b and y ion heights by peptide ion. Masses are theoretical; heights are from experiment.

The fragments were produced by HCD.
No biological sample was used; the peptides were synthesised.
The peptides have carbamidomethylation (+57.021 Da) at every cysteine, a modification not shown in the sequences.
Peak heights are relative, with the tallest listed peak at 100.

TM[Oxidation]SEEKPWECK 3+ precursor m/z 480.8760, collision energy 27
147.113;4 [y1]
249.090;15 [b2]
307.143;14 [y2]
336.122;2 [b3]
360.163;17 [y5++]
424.210;3 [y6++]
436.186;4 [y3]
465.165;2 [b4]
488.731;9 [y7++]
553.253;5 [y8++]
594.208;2 [b5]
596.769;100 [y9++]
622.265;5 [y4]
670.286;18 [y10++]
719.318;30 [y5]
847.413;3 [y6]
976.456;3 [y7]

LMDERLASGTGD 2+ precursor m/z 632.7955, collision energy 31
134.045;31 [y1]
191.066;65 [y2]
245.132;22 [b2]
292.114;22 [y3]
349.135;10 [y4]
360.159;9 [b3]
436.167;15 [y5]
458.731;6 [b8++]
487.242;5 [b9++]
507.205;4 [y6]
620.289;20 [y7]
645.302;17 [b5]
758.387;19 [b6]
776.390;10 [y8]
829.424;46 [b7]
905.432;29 [y9]
916.456;30 [b8]
973.477;38 [b9]
1020.459;100 [y10]
1074.525;30 [b10]
1131.546;7 [b11]
1151.500;26 [y11]

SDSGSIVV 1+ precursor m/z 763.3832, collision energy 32
203.066;31 [b2]
217.155;28 [y2]
290.098;31 [b3]
330.239;4 [y3]
347.120;39 [b4]
434.152;100 [b5]
547.236;61 [b6]
646.304;15 [b7]

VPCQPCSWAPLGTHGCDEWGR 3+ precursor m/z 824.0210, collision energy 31
175.119;14 [y1]
197.128;17 [b2]
232.140;8 [y2]
357.159;22 [b3]
418.220;20 [y3]
485.218;29 [b4]
508.704;26 [y8++]
547.262;27 [y4]
559.228;5 [y9++]
587.738;16 [y10++]
662.289;5 [y5]
692.807;82 [y12++]
728.325;30 [y13++]
821.365;11 [y14++]
829.333;7 [b7]
864.881;9 [y15++]
879.341;57 [y7]
944.896;6 [y16++]
993.423;100 [y17++]
1016.400;21 [y8]
1057.452;4 [y18++]
1086.450;5 [b9]
1117.448;10 [y9]
1174.469;33 [y10]
1287.553;10 [y11]
1296.586;5 [b11]
1384.606;85 [y12]
1455.643;16 [y13]
1728.755;5 [y15]

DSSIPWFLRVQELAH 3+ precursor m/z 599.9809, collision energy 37
156.077;100 [y1]
203.066;8 [b2]
227.114;29 [y2]
290.098;8 [b3]
340.198;6 [y3]
469.241;2 [y4]
483.280;2 [y8++]
556.814;8 [y9++]
649.854;12 [y10++]
696.367;1 [y6]
698.380;40 [y11++]
754.922;1 [y12++]
852.469;2 [y7]
965.553;4 [y8]
1112.621;9 [y9]
1298.700;2 [y10]
1395.753;1 [y11]

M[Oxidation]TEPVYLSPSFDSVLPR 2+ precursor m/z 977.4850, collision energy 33
175.119;20 [y1]
249.090;91 [b2]
272.172;22 [y2]
378.133;48 [b3]
385.256;10 [y3]
475.186;3 [b4]
509.272;3 [y9++]
571.356;35 [y5]
574.254;15 [b5]
686.383;3 [y6]
737.317;5 [b6]
788.922;4 [y14++]
833.452;4 [y7]
850.401;5 [b7]
920.484;6 [y8]
1017.536;93 [y9]
1104.568;100 [y10]
1217.652;55 [y11]
1380.716;69 [y12]
1479.784;7 [y13]
1576.837;75 [y14]
1705.880;3 [y15]

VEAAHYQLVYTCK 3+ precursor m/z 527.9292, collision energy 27
147.113;3 [y1]
229.118;29 [b2]
286.131;3 [y4++]
300.155;2 [b3]
307.143;9 [y2]
335.665;2 [y5++]
336.161;1 [b6++]
400.190;7 [b7++]
408.191;12 [y3]
456.732;4 [b8++]
508.251;2 [b5]
571.254;37 [y4]
606.298;22 [y9++]
641.816;9 [y10++]
670.323;15 [y5]
671.315;6 [b6]
677.335;100 [y11++]
741.856;66 [y12++]
783.407;11 [y6]
799.373;8 [b7]
911.466;5 [y7]
912.457;12 [b8]
1011.526;1 [b9]
1074.529;7 [y8]

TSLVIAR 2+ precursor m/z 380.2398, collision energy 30
175.119;13 [y1]
189.087;28 [b2]
246.156;13 [y2]
286.200;2 [y5++]
302.171;5 [b3]
359.240;68 [y3]
458.309;100 [y4]
571.393;95 [y5]
658.425;34 [y6]

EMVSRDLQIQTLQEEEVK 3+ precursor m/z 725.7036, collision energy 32
147.113;33 [y1]
246.181;33 [y2]
261.090;28 [b2]
375.224;14 [y3]
480.234;10 [b8++]
504.266;20 [y4]
633.309;48 [y5]
718.319;22 [b6]
761.368;46 [y6]
874.452;43 [y7]
908.476;18 [y15++]
958.010;24 [y16++]
959.461;100 [b8]
975.499;84 [y8]
1072.546;37 [b9]
1103.558;38 [y9]
1200.604;15 [b10]
1216.642;10 [y10]
1301.652;6 [b11]